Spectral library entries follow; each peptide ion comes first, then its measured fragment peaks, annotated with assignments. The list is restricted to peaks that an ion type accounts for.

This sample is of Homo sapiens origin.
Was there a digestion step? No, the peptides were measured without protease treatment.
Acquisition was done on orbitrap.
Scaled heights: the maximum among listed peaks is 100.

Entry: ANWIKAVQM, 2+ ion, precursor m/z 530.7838
143.118; 12.3 [internal AV-CO] / 150.058; 38.2 [y1+] / 159.092; 100.0 [imm W] / 169.061; 28.2 [b2-NH3+] / 171.113; 10.4 [internal AV] / 186.087; 29.2 [b2+] / 228.134; 17.7 [internal VQ] / 242.186; 9.5 [internal IK]
260.107; 29.7 [y2-H2O+] / 261.091; 23.4 [y2-NH3+] / 278.117; 7.6 [y2+] / 299.208; 9.3 [internal KAV] / 355.140; 10.0 [b3-NH3+] / 372.167; 30.8 [b3+] / 468.225; 11.3 [b4-NH3+] / 485.250; 7.9 [b4+]
499.303; 19.5 [internal WIKA] / 559.291; 12.1 [y5-NH3+] / 576.317; 18.2 [y5+] / 667.355; 21.8 [b6-NH3+] / 684.383; 19.6 [b6+] / 689.401; 9.9 [y6+]
Est. probability: 99%

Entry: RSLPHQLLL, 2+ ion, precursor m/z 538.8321
110.071; 15.5 [imm H] / 132.102; 88.3 [y1+] / 357.225; 6.8 [b3+] / 454.277; 8.7 [b4+] / 563.341; 10.1 [a5+] / 591.336; 83.8 [b5+] / 719.394; 100.0 [b6+] / 832.479; 16.2 [b7+]
Est. probability: 99%